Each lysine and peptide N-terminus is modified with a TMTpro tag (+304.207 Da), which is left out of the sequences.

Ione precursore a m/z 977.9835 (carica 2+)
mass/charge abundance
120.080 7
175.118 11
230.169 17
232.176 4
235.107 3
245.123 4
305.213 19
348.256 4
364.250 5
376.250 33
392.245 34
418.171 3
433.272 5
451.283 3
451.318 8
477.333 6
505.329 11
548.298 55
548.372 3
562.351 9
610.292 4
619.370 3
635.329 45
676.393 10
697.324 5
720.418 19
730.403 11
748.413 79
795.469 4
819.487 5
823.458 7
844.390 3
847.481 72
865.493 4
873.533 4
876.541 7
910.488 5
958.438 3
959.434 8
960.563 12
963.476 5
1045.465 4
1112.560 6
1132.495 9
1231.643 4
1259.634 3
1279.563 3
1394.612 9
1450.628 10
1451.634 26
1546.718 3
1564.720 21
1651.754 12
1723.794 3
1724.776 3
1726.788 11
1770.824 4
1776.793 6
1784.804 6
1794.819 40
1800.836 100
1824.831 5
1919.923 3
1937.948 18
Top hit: SLGGGFSSGGFSGGSFSR (99%)
Modified residues: only the fixed ones
Elemental formula: C79[13C]7H128N22[15N]2O28
Explained intensity: 20%
Cleavages seen: 12 of 17
Protein: Keratin, type I cytoskeletal 10 (KRT10, P13645)
Residues: 42-59
Neutral mass: 1953.952 Da
What each peak is: {"b1": 392.25, "intact tag": 305.21, "y1": 175.12, "b2": 505.33, "y16": 1450.63, "b5": 676.39, "y12": 1132.50, "b3": 562.35, "F immonium": 120.08, "b6": 823.46, "a2": 477.33, "y7": 697.32, "b7": 910.49, "a1": 364.25, "a6": 795.47, "y11": 1045.47, "y6": 610.29, "y2-NH3": 245.12, "b4": 619.37, "y13": 1279.56, "y8": 844.39, "y10": 958.44}

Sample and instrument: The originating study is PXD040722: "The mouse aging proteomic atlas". The sample analysed here came from Mus musculus. The proteins had been digested by trypsin. These spectra were measured on Orbitrap Fusion Lumos.